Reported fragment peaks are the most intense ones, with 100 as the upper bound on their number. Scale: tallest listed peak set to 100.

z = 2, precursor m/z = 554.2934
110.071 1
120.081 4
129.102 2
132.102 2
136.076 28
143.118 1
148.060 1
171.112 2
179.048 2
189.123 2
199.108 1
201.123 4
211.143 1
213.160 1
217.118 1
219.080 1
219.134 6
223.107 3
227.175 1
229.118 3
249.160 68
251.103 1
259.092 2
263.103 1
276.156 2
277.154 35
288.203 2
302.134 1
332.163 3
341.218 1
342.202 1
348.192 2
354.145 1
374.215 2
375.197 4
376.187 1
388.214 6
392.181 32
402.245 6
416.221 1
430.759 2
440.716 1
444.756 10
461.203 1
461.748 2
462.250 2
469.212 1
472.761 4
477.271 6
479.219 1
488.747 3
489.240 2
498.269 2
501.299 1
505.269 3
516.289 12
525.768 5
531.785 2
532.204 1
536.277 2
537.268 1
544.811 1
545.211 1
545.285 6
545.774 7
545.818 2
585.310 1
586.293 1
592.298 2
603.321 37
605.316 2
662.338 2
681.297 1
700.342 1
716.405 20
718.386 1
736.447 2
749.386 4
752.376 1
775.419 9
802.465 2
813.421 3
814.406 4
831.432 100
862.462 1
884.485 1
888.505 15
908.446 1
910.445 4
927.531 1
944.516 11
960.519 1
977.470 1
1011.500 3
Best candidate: YLDLSNNRL
Match confidence: confident
Calculated mass: 1106.5720 Da
Observed mass: 1106.572 Da
Residues whose order the peaks leave open: none
Ion assignments: y1 (132.102); Y immonium (136.076); int(LS) (201.123); int(LD) (229.118); a2 (249.160); b2 (277.154); y2 (288.203); int(LDL) (342.202); b3 (392.181); y3 (402.245); y7^2 (416.221); y8^2 (472.761); a4 (477.271); b8^2 (488.747); b4 (505.269); y4 (516.289); prec-H2O^2 (545.285); prec-NH3^2 (545.774); y5-H2O (585.310); y5-NH3 (586.293); b5 (592.298); y5 (603.321); y6 (716.405); y7-H2O (813.421); y7-NH3 (814.406); y7 (831.432); y8 (944.516)

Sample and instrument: The sample: run type: standard. Fragmentation was done with HCD. Material: synthetic peptides.